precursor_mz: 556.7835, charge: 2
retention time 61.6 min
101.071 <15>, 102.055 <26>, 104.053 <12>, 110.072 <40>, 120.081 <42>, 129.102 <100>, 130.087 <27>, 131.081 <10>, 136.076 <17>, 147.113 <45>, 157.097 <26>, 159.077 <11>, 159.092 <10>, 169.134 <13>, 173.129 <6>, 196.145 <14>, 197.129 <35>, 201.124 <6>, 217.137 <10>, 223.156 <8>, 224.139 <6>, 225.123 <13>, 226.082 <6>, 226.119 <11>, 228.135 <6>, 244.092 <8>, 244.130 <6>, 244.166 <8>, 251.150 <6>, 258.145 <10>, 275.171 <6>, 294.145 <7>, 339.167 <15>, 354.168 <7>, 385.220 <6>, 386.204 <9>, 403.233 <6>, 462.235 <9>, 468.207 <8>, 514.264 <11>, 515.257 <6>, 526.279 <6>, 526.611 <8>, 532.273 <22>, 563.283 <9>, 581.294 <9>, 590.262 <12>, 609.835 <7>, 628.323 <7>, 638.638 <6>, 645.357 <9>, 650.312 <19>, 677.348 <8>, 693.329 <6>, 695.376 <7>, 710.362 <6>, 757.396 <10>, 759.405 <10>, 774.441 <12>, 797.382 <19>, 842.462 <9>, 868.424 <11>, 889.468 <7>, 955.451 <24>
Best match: (pyro)-QLENLEQQK
Est. probability: 99%
Other contenders: n/a
Mods: cyclisation to pyroglutamate on the N-terminus
Chemical formula: C47H77N13O18
Share of listed intensity explained: 43%
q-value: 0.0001
Protein: V-type proton ATPase subunit H (Atp6v1h, Q8BVE3)
Protein's organism: Mus musculus
Fragment annotation:
129.102  y1-H2O
147.113  y1
197.129  a2
130.087  y1-NH3
102.055  E immonium
532.273  y4
101.071  Q immonium
225.123  b2
514.264  y4-H2O
759.405  y6
258.145  y2-NH3
563.283  b5-H2O
386.204  y3-NH3
581.294  b5
645.357  y5
468.207  b4
354.168  b3
403.233  y3
275.171  y2
385.220  y3-H2O

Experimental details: The biological material was derived from Mus musculus. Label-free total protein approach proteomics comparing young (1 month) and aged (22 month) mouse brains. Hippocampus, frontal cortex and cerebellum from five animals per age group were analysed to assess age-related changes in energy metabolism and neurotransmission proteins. Experimental condition: strain: C57BL/10J; extract: SDS lysate, MED FASP LysC and trypsin digest. The sample was digested using trypsin. Data were collected with HCD fragmentation on Q Exactive HF.